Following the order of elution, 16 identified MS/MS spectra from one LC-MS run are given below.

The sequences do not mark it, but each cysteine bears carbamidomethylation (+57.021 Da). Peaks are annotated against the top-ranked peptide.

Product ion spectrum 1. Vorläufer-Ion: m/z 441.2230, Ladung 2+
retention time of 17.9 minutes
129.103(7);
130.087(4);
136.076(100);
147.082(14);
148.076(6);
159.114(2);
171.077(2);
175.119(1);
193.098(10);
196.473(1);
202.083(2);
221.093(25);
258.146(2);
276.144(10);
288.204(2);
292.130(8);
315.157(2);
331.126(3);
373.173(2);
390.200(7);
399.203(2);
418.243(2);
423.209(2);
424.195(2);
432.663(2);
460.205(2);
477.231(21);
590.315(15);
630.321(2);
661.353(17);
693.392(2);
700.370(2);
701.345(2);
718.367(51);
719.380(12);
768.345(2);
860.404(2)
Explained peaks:
- y3, 390.200
- y4, 477.231
- y5, 590.315
- y6, 661.353
- b2, 221.093
- b3, 292.130
- y1-18, 129.103
- y1-17, 130.087
- y2-18, 258.146
- y3-17, 373.173
- y4-17, 460.205
- y7-18, 700.370
- y7-17, 701.345
- a2, 193.098
- int. SN, 202.083
- int. SNE, 331.126
- immonium Y, 136.076
Likeliest peptide: YGALSNEK, 0.99
PTMs: none

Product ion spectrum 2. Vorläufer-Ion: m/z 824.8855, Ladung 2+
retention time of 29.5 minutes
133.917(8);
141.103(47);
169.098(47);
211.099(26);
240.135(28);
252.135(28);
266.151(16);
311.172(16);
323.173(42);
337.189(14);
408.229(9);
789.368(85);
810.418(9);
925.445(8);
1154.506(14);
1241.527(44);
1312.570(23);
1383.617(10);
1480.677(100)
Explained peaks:
- y7, 810.418
- y8, 925.445
- y11, 1154.506
- y12, 1241.527
- y13, 1312.570
- y14, 1383.617
- y15, 1480.677
- y16^2, 789.368
- b2, 169.098
- b3, 266.151
- b4, 337.189
- b5, 408.229
- a2, 141.103
- int. PAA, 240.135
Likeliest peptide: APPAASGGDDYNASSIR, 0.99
PTMs: none

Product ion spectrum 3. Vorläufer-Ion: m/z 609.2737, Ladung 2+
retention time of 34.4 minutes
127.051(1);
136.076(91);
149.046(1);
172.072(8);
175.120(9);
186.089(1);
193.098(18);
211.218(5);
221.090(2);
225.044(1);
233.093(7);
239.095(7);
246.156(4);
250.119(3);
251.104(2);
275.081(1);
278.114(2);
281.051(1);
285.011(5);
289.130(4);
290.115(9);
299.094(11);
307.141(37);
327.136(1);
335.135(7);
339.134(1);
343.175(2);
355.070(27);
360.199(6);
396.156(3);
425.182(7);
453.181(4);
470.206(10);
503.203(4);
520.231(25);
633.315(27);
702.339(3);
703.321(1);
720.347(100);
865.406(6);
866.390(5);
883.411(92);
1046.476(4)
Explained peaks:
- y1, 175.120
- y2, 246.156
- y3, 360.199
- y4, 520.231
- y5, 633.315
- y6, 720.347
- y7, 883.411
- y8, 1046.476
- b3, 172.072
- b4, 335.135
- y3-17, 343.175
- y4-17, 503.203
- y6-18, 702.339
- y6-17, 703.321
- y7-18, 865.406
- y7-17, 866.390
- a4, 307.141
- int. NA, 186.089
- int. GY-28, 193.098
- int. GY, 221.090
- int. YS-18, 233.093
- int. YS, 251.104
- int. CN, 275.081
- int. GGY, 278.114
- int. YY, 327.136
- immonium Y, 136.076
Likeliest peptide: GGGYYSLCNAR, 0.99
PTMs: only the fixed ones

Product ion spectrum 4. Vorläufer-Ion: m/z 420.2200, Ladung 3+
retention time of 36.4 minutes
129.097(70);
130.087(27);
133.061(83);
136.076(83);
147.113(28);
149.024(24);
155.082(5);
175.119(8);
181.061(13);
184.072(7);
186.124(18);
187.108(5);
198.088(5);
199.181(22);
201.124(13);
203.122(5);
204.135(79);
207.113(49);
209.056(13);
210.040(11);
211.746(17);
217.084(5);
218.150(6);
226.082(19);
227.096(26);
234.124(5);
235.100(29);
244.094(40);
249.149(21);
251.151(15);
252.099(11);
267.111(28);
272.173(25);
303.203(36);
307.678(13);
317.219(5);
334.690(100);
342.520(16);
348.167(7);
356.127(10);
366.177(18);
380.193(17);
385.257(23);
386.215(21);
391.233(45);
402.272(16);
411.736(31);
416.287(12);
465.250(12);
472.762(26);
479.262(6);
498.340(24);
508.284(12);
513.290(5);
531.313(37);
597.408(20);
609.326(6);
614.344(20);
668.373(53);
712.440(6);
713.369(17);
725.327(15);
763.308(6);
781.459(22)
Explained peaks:
- y1, 147.113
- y2, 204.135
- y3, 303.203
- y4, 402.272
- y5, 531.313
- y6, 668.373
- y6^2, 334.690
- y7, 781.459
- y7^2, 391.233
- y8^2, 472.762
- y9^2, 508.284
- b2, 244.094
- y1-17, 130.087
- y2-18, 186.124
- y2-17, 187.108
- b2-18, 226.082
- int. LH, 251.151
- int. HE, 267.111
- int. HEV-18, 348.167
- int. HEV, 366.177
- int. LHE, 380.193
- int. HEVV, 465.250
- int. LHEV, 479.262
- immonium Y, 136.076
Likeliest peptide: DQAYLHEVVGK, 0.99
PTMs: none

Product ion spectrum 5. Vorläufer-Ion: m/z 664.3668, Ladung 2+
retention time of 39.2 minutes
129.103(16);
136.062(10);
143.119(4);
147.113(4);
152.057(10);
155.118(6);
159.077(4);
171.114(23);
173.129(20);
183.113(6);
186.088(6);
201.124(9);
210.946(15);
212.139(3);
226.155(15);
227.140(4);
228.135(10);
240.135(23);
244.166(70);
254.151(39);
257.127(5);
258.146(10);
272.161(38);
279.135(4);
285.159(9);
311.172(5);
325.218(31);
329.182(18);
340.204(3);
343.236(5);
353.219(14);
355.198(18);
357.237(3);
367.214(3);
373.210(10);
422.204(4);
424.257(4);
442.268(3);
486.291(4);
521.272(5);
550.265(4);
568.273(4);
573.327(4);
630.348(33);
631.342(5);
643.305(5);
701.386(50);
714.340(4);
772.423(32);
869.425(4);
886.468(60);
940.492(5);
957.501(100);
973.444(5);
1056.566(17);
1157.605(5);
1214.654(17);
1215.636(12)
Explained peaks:
- y1, 147.113
- y2, 244.166
- y3, 373.210
- y4, 486.291
- y5, 573.327
- y6, 630.348
- y7, 701.386
- y8, 772.423
- y9, 886.468
- y10, 957.501
- y11, 1056.566
- y12, 1157.605
- y13, 1214.654
- b2, 171.114
- b3, 272.161
- b5, 442.268
- y1-18, 129.103
- y2-18, 226.155
- y2-17, 227.140
- y3-18, 355.198
- b3-18, 254.151
- b4-18, 353.219
- b5-18, 424.257
- a2, 143.119
- int. GT, 159.077
- int. TV-28, 173.129
- int. TV-18, 183.113
- int. AN, 186.088
- int. TV, 201.124
- int. GTV-18, 240.135
- int. ANA, 257.127
- int. GTV, 258.146
- int. VAN, 285.159
- int. GTVA, 329.182
Likeliest peptide: IGTVANAAGSLEPK, 0.99
PTMs: none

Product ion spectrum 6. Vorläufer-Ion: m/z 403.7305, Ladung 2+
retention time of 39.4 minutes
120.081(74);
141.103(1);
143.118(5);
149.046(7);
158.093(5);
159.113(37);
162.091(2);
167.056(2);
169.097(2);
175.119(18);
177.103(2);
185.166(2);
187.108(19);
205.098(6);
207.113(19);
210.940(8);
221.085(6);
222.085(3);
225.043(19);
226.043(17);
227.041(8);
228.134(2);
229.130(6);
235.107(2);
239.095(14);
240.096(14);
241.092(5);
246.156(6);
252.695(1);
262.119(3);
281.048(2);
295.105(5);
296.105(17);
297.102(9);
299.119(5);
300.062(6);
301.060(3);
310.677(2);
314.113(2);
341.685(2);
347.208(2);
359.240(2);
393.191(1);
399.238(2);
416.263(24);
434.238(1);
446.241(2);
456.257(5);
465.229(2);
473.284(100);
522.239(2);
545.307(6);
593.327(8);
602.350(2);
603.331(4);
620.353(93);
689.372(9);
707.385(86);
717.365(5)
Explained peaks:
- y1, 175.119
- y2, 246.156
- y3, 359.240
- y4, 416.263
- y5, 473.284
- y6, 620.353
- y6^2, 310.677
- y7, 707.385
- b2, 187.108
- y1-17, 158.093
- y2-17, 229.130
- y4-17, 399.238
- y5-17, 456.257
- y6-17, 603.331
- y7-18, 689.372
- b2-18, 169.097
- a2, 159.113
- int. FG-28, 177.103
- int. FG, 205.098
- int. SF-28, 207.113
- int. GGL, 228.134
- int. SF, 235.107
- int. FGG, 262.119
- immonium F, 120.081
Likeliest peptide: VSFGGLAR, 0.99
PTMs: none

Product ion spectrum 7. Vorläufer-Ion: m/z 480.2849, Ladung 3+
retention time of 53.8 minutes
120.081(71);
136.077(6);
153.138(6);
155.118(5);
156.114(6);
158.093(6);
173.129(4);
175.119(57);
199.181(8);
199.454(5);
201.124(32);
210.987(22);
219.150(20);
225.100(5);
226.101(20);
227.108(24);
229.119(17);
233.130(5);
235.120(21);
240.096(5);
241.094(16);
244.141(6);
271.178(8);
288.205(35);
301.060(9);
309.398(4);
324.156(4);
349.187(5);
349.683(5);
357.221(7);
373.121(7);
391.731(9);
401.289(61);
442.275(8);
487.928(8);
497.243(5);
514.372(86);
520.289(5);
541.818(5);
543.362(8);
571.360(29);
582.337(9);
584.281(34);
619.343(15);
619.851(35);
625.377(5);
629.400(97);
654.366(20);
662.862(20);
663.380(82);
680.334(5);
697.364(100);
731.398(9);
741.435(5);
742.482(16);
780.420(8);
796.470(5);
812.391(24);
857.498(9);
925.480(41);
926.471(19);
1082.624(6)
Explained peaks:
- y1, 175.119
- y2, 288.205
- y3, 401.289
- y4, 514.372
- y5, 629.400
- y6, 742.482
- y9, 1082.624
- y9^2, 541.818
- y11^2, 663.380
- b2, 201.124
- b3, 357.221
- b5, 582.337
- b6, 697.364
- b6^2, 349.187
- b8, 925.480
- y1-17, 158.093
- y2-17, 271.178
- b6-17, 680.334
- a2, 173.129
- int. DL, 229.119
- int. SR, 244.141
Likeliest peptide: LSRPQDLDLLIR, 0.99
PTMs: none

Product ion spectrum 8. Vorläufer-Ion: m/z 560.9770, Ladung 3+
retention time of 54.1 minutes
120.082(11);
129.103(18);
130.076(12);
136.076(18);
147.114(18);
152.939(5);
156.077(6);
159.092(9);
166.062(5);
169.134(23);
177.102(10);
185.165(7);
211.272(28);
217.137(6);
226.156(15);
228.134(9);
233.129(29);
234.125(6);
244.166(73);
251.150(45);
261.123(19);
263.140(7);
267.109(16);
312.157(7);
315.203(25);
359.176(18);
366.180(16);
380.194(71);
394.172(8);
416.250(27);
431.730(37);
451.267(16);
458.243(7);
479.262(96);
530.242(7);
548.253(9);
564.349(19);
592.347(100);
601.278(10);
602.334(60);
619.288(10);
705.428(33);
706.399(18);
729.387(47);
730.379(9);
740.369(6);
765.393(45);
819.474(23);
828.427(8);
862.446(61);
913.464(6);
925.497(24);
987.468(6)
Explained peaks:
- y1, 147.114
- y2, 244.166
- y3, 315.203
- y4, 416.250
- y5, 602.334
- y6, 765.393
- y7, 862.446
- y7^2, 431.730
- b2, 251.150
- b3, 380.194
- b4, 479.262
- b5, 592.347
- b6, 705.428
- b7, 819.474
- y1-18, 129.103
- y2-18, 226.156
- a4, 451.267
- a5, 564.349
- int. LN, 228.134
- int. PY-28, 233.129
- int. PY, 261.123
- int. HE, 267.109
- int. HEV, 366.180
- int. PYWT, 548.253
- int. PYWTA, 619.288
- immonium Y, 136.076
- immonium W, 159.092
Likeliest peptide: IHEVILNPYWTAPK, 0.99
PTMs: none

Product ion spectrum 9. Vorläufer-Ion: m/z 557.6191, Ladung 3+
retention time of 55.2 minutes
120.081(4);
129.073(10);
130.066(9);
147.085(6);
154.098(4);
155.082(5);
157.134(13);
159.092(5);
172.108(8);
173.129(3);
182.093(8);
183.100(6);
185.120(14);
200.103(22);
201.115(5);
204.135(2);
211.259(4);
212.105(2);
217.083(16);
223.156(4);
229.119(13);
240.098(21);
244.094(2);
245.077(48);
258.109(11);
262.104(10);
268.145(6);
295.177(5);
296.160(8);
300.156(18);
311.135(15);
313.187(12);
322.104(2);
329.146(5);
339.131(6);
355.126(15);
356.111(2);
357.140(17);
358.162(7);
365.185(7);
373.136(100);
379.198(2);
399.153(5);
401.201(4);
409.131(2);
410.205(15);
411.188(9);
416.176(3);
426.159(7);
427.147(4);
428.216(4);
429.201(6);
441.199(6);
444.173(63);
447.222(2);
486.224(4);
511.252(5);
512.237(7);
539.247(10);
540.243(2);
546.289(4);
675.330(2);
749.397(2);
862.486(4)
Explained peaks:
- y2, 204.135
- y4, 447.222
- y5, 546.289
- y6, 675.330
- b6-18, 749.397
- immonium W, 159.092
Likeliest peptide: IPLEQWTQEVNEGK, 0.90
PTMs: none

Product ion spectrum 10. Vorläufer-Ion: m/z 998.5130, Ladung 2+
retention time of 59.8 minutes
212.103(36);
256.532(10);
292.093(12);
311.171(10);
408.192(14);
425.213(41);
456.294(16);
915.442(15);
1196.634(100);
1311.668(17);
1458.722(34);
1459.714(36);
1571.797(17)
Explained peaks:
- y4, 456.294
- y8, 915.442
- y11, 1196.634
- y12, 1311.668
- y13, 1458.722
- y14, 1571.797
- b2, 212.103
- b4, 425.213
- b4-17, 408.192
- int. PNV, 311.171
- y13 isotope, 1459.714
Likeliest peptide: NPNVIFDPALSQDEPAIR, 0.90
PTMs: none

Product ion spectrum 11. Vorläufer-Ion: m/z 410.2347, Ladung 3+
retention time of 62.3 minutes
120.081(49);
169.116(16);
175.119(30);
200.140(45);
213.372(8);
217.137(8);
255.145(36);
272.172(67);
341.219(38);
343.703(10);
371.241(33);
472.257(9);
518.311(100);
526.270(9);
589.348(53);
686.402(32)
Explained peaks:
- y1, 175.119
- y2, 272.172
- y3, 371.241
- y4, 518.311
- y5, 589.348
- y6, 686.402
- y6^2, 343.703
- b3, 341.219
- b4, 472.257
- y2-17, 255.145
- b5-17, 526.270
- a2, 200.140
- immonium F, 120.081
Likeliest peptide: NLLMAPAFVPR, 0.99
PTMs: none

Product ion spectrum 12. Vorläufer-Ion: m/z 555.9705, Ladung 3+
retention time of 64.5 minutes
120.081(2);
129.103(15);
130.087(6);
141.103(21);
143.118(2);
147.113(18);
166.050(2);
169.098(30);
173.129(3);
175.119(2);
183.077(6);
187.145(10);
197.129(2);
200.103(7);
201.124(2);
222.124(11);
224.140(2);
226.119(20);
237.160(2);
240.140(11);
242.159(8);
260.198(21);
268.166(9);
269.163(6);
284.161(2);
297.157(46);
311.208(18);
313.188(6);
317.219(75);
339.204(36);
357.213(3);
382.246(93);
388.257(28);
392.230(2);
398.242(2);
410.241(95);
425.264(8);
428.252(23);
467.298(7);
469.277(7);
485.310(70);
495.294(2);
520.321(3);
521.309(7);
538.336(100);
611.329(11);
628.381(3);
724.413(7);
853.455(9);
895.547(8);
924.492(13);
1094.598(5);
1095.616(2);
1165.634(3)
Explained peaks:
- y1, 175.119
- y3, 425.264
- y5, 611.329
- y6, 724.413
- y7, 853.455
- y8, 924.492
- y10, 1094.598
- y11, 1165.634
- b2, 200.103
- b2-17, 183.077
Likeliest peptide: AQTSIAGLAEIADHLR, 0.90
PTMs: none

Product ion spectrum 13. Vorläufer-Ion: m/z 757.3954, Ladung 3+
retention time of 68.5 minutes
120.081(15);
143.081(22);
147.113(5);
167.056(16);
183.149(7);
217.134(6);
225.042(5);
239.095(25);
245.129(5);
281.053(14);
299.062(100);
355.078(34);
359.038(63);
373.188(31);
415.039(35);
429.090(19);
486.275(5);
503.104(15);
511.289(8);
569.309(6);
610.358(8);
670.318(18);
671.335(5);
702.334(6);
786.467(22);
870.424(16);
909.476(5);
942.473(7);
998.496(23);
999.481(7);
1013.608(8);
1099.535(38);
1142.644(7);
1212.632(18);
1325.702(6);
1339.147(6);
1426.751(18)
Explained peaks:
- y1, 147.113
- y6, 670.318
- y8, 870.424
- y10, 998.496
- y11, 1099.535
- y12, 1212.632
- y13, 1325.702
- y14, 1426.751
- b2, 143.081
- int. PFQ, 373.188
- immonium F, 120.081
Likeliest peptide: AATDPFQITLITGASLGHDVDK, 0.90
PTMs: none

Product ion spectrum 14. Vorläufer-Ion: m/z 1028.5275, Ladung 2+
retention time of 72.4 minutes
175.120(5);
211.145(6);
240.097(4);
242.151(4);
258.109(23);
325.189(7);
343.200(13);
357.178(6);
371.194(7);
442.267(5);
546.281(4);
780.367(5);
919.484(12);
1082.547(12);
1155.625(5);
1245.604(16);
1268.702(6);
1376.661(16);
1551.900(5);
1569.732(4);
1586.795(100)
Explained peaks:
- y1, 175.120
- y9, 919.484
- y10, 1082.547
- y11, 1245.604
- y12, 1376.661
- y14, 1586.795
- b3, 258.109
- b4, 371.194
- b3-18, 240.097
- a4, 343.200
- int. PL, 211.145
- int. GAI, 242.151
Likeliest peptide: EGAIVPLMYYSSTALVADR, 0.90
PTMs: none

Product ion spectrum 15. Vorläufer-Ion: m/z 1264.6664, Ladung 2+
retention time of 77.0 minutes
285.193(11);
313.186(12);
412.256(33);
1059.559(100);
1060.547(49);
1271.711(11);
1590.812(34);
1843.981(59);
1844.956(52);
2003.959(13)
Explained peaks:
- y10, 1059.559
- y12, 1271.711
- y15, 1590.812
- y18, 1843.981
- y19, 2003.959
- b4, 313.186
- b5, 412.256
- a4, 285.193
Likeliest peptide: AAGIVICPGVGFDVIPTDCIAAALK, 0.90
PTMs: only the fixed ones

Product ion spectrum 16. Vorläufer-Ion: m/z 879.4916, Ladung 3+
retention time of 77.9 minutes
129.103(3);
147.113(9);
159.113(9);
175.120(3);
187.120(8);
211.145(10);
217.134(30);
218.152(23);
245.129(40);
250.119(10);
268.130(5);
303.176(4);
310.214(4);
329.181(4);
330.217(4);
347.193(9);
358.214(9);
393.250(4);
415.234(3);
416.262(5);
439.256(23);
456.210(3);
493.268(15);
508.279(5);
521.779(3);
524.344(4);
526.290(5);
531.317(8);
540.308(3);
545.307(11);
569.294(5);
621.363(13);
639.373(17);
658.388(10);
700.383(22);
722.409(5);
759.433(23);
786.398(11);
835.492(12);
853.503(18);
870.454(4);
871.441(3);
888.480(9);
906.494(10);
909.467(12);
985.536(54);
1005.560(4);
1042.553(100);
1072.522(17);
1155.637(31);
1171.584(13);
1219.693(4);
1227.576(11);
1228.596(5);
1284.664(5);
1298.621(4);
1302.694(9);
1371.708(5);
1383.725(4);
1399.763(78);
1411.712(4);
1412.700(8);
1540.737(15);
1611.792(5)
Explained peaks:
- y1, 175.120
- y2, 303.176
- y3, 416.262
- y4, 545.307
- y5, 658.388
- y6, 759.433
- y7, 888.480
- y8, 985.536
- y8^2, 493.268
- y9, 1042.553
- y9^2, 521.779
- y10, 1155.637
- y11, 1302.694
- y12, 1399.763
- y12^2, 700.383
- b5, 524.344
- b8, 853.503
- y7-17, 871.441
- b7-18, 722.409
- b8-18, 835.492
- b12-18, 1219.693
- int. PL, 211.145
- int. PF-28, 217.134
- int. PF, 245.129
- int. PLV, 310.214
- int. PFI, 358.214
- int. PFIG, 415.234
- int. PLVE, 439.256
- int. PLVES, 526.290
- int. PLVESL, 639.373
Likeliest peptide: LTPLVESLPSTVPFIGPETLELQR, 0.99
PTMs: none

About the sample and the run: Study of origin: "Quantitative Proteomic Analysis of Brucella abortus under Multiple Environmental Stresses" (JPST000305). Organism of origin: Brucella abortus. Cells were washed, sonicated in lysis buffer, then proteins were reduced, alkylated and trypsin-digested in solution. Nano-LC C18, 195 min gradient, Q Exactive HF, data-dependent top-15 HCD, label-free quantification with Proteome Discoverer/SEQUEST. Sample details: strain: 104-M; material: cells. enzyme=trypsin.